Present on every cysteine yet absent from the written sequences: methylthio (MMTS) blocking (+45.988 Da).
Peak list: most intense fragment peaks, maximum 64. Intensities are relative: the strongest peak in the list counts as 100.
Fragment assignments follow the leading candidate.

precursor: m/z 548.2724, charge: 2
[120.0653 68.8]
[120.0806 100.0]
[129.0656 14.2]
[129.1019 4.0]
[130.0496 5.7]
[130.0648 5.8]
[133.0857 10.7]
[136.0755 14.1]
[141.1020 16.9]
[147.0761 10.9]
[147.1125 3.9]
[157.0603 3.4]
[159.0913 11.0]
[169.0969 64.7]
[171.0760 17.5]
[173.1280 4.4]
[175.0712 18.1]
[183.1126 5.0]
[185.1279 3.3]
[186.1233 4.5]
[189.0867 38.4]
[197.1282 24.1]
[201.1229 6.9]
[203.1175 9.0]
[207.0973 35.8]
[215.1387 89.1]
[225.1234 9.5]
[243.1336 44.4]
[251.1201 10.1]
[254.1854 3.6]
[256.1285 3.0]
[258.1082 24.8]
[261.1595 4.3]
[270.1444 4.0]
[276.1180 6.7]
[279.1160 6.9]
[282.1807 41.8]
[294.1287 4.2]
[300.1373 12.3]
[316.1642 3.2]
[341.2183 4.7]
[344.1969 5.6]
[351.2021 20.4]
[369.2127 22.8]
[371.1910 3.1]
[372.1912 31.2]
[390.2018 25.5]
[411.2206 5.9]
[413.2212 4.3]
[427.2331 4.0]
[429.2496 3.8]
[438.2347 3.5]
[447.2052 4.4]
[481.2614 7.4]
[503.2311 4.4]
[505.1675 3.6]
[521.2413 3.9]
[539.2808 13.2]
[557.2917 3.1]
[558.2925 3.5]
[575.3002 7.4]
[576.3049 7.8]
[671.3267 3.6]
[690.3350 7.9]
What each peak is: {"120.0806": "immonium F", "215.1387": "a2+", "120.0653": "y1+", "169.0969": "int. PA", "243.1336": "b2+", "282.1807": "int. PAL", "189.0867": "y2-H2O+", "207.0973": "y2+", "372.1912": "b3-H2O+", "390.2018": "b3+", "369.2127": "int. PALS", "175.0712": "int. SS", "141.1020": "int. PA-CO", "300.1373": "int. MPA", "147.0761": "int. SS-CO", "251.1201": "int. FM-CO", "225.1234": "b2-H2O+", "575.3002": "y6+", "201.1229": "int. LS", "279.1160": "int. FM", "276.1180": "y3-H2O+", "183.1126": "int. LS-H2O", "173.1280": "int. LS-CO", "503.2311": "b4-H2O+", "447.2052": "int. FMPA", "413.2212": "int. MPAL", "261.1595": "int. IF", "294.1287": "y3+", "521.2413": "b4+", "671.3267": "b6-H2O+", "157.0603": "int. SS-H2O", "185.1279": "int. AL", "557.2917": "y6-H2O+"}
Assignment: EIFMPALSST
P(correct): 99%
Modified residues: none
Theoretical neutral mass: 1094.5318 Da
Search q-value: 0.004
Termini: one end was not made by the enzyme
Stretches of unproven order: E1-I2, P5-L7

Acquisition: The sample derives from Marchantia polymorpha. Digestion enzyme: trypsin. Tandem mass spectra were obtained on Orbitrap Exploris 480 by means of HCD fragmentation.